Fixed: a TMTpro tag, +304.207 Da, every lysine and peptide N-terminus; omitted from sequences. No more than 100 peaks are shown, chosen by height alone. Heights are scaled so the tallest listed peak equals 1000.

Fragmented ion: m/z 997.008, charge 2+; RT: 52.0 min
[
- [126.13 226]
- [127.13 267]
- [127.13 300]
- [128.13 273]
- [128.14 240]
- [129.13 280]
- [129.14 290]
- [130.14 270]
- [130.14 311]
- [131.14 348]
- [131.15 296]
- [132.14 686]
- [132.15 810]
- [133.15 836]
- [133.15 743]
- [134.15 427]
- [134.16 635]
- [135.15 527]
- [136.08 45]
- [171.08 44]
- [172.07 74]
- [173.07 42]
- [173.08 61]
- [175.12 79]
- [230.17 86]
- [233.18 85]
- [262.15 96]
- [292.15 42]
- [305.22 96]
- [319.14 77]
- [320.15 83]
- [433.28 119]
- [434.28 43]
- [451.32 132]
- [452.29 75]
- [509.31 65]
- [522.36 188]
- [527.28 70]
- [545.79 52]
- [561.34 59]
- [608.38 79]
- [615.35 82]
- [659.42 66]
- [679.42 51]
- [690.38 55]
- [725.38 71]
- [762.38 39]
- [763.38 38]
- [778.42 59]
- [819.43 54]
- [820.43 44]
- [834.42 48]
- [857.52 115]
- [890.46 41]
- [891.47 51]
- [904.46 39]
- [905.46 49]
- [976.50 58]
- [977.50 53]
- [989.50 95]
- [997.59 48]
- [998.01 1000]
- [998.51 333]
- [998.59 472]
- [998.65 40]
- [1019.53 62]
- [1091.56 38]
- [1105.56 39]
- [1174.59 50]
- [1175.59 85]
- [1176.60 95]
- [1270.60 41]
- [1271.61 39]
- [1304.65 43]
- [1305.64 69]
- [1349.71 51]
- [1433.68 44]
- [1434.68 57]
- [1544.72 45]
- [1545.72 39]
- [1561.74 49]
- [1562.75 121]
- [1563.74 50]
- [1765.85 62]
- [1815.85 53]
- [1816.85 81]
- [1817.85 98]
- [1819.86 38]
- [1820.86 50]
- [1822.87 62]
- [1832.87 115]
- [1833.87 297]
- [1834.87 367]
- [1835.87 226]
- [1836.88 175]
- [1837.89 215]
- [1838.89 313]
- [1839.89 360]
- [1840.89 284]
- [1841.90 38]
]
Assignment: QQEEAQAAAAAASAESR - 90%
Backbone bonds with an ion: 9 of 16
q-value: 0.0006
Protein: Sodium channel protein type 2 subunit alpha (Scn2a, B1AWN6)
Position in protein: 456-472
Organism: Mus musculus
Observed mass: 1992.001 Da
Identified fragments: tag reporter = 126.13; tag reporter = 127.13; tag reporter = 127.13; tag reporter = 128.13; tag reporter = 128.14; tag reporter = 129.13; tag reporter = 129.14; tag reporter = 130.14; tag reporter = 130.14; tag reporter = 131.14; tag reporter = 131.15; tag reporter = 132.14; tag reporter = 132.15; tag reporter = 133.15; tag reporter = 133.15; tag reporter = 134.15; tag reporter = 134.16; tag reporter = 135.15; y1 = 175.12; y2 = 262.15; whole tag = 305.22; b1 = 433.28; b1 13C = 434.28; b2 = 561.34; b3 = 690.38; y8 = 762.38; y8 13C = 763.38; b4 = 819.43; b4 13C = 820.43; b5 = 890.46; y10 = 904.46; y13 = 1174.59

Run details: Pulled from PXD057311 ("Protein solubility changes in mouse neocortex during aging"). Sample species: Mus musculus. Sample conditions: run type: fraction series; material: neocortex; fraction: basic pH fraction 20. Proteolysis was carried out with trypsin. Spectra were recorded on Orbitrap Exploris 480 using HCD fragmentation.